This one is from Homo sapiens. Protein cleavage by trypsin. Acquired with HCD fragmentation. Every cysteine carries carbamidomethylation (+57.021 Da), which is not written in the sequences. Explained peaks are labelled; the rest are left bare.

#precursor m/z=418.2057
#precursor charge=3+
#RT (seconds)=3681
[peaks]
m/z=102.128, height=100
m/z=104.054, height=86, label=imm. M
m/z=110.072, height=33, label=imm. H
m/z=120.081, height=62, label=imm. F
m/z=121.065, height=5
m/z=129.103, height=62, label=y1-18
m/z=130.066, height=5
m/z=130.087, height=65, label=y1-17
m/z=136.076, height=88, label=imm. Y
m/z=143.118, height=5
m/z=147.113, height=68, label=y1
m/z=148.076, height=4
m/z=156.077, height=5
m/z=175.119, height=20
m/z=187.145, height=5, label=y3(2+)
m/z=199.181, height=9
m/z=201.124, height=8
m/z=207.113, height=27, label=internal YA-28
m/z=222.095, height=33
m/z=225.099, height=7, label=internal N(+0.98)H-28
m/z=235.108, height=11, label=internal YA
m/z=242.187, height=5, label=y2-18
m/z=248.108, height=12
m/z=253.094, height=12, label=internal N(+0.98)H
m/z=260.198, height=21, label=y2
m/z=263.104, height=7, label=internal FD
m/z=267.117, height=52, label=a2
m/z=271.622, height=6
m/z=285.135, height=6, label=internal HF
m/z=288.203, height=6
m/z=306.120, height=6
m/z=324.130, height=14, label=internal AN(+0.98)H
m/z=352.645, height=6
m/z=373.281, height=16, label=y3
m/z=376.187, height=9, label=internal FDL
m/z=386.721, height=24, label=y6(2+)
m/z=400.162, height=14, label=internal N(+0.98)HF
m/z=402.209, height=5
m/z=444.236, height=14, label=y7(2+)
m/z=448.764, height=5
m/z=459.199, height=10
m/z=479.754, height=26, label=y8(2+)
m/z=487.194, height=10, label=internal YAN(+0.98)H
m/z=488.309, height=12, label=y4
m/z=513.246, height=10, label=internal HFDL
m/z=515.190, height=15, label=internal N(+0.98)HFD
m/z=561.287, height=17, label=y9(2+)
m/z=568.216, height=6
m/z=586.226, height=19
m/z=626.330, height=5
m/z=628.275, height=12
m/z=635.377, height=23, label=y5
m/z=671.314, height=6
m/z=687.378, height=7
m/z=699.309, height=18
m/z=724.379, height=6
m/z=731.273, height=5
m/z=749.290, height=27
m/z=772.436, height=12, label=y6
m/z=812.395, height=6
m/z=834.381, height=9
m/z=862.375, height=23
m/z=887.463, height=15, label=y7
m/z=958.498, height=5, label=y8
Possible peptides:
1. MYAN(+0.98)HFDLLK 99%
Modifications: deamidation on N4 | Formula: C58H85N13O16S | Error: -0.4 ppm | Share of listed intensity explained: 68% | Bond coverage: 9 of 9 | Protein: Flavin-containing monooxygenase 1 (FMO1, Q01740) | Protein's organism: Homo sapiens | Stretches of unproven order: none